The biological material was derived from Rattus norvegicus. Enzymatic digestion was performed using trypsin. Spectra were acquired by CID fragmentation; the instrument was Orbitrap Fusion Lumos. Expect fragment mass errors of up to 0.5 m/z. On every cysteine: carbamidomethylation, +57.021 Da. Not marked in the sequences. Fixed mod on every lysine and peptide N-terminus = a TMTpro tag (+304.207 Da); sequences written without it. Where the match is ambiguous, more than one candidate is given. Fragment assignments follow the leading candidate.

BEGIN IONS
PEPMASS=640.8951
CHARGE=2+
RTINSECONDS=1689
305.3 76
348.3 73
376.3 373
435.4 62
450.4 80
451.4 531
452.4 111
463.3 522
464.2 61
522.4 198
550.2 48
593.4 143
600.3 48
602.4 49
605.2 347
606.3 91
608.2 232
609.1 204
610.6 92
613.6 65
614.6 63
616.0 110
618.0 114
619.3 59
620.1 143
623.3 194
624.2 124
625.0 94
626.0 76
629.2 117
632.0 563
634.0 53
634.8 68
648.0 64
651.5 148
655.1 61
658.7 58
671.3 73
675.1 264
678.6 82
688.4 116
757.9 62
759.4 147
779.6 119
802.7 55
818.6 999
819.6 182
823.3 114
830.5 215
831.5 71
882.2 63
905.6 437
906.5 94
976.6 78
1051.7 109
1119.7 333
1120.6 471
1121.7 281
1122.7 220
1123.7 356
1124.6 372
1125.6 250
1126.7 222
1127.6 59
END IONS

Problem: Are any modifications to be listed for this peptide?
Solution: The answer is no.

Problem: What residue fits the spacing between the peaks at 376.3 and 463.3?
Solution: Measured gap 87.0 versus residue mass 87.0: a match to serine (S).

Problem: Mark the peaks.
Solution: 451.4 = y1 | 522.4 = y2 | 593.4 = y3 | 818.6 = y5 | 905.6 = y6 | 376.3 = b1 | 463.3 = b2 | 688.4 = b4 | 759.4 = b5 | 830.5 = b6 | 348.3 = a1 | 435.4 = a2 | 632.0 = parent-H2O^2 | 452.4 = y1+i | 464.2 = b2+i | 819.6 = y5+i | 831.5 = b6+i | 906.5 = y6+i

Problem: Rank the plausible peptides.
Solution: ASPQAAK (probable)